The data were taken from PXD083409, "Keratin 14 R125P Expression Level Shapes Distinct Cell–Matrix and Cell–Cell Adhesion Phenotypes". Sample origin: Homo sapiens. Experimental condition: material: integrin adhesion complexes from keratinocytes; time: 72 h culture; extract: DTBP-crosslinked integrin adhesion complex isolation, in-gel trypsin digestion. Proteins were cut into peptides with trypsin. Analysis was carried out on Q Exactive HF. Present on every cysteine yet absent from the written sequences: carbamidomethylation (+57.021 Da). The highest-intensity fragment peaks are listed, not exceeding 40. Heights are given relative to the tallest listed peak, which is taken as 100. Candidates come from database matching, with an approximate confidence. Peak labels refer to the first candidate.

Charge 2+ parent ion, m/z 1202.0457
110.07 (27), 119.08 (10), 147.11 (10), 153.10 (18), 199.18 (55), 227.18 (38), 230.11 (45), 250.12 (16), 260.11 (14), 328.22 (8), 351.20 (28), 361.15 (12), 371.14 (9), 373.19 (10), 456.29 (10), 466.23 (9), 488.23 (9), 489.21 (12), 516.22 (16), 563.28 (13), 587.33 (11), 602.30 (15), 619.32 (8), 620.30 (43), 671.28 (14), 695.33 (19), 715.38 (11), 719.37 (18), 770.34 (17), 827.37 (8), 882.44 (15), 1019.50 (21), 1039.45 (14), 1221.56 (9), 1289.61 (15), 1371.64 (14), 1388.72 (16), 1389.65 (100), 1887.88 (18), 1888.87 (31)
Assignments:
1289.61  y10
1887.88  y15
516.22  b4
770.34  b13++
361.15  b3-H2O
110.07  imm(H)
1888.87  y15 13C
Top candidate: LNEHPSNNWSPQLSYFEYR and a sodium ion in place of a proton (+21.982 Da), position not fixed by the fragments
Estimated confidence: 0.35
Alternative assignments: HFEGHPTRGYPCGIAFSPCGR 0.10
Precursor neutral mass: 2402.077 Da